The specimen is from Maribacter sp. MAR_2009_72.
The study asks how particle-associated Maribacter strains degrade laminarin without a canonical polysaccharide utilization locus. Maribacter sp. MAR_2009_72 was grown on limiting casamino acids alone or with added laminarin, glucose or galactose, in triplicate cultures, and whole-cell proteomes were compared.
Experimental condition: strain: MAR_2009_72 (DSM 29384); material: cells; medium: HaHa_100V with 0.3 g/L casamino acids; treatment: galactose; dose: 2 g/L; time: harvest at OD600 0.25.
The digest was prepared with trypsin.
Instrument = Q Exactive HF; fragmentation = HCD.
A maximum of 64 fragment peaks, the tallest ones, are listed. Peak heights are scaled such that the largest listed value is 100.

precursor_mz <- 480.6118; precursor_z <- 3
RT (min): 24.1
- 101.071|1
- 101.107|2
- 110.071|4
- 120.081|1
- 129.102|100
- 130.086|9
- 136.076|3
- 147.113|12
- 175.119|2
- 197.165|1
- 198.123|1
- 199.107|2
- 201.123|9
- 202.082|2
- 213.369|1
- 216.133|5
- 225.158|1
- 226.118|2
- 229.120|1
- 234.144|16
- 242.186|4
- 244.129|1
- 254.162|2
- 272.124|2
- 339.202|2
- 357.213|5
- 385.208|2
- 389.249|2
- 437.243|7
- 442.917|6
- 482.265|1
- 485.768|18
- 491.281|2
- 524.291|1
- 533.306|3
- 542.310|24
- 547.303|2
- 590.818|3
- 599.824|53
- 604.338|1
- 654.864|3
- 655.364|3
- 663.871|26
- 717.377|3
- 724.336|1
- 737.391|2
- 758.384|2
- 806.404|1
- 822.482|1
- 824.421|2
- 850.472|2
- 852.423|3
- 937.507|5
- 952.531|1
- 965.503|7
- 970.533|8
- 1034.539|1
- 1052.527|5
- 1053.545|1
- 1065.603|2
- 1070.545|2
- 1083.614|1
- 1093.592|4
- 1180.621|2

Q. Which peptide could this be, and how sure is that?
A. IKDIPRPEGSISK
Estimated confidence: secure, 99%
Lower-ranked matches: none

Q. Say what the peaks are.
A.
101.11 imm. K
129.10 y1-H2O
130.09 y1-NH3
147.11 y1
201.12 internal SI
216.13 y2-H2O
225.16 b2-NH3
229.12 internal DI
234.14 y2
242.19 b2
244.13 internal KD
254.16 internal PR
339.20 b3-H2O
357.21 b3
437.24 y8 2+
442.92 y12 3+
485.77 y9 2+
491.28 y5
533.31 y10-H2O 2+
542.31 y10 2+
547.30 b10 2+
590.82 y11-H2O 2+
599.82 y11 2+
654.86 y12-H2O 2+
655.36 y12-NH3 2+
663.87 y12 2+
717.38 y7
970.53 y9
1065.60 y10-H2O
1083.61 y10
1093.59 b10
1180.62 y11-H2O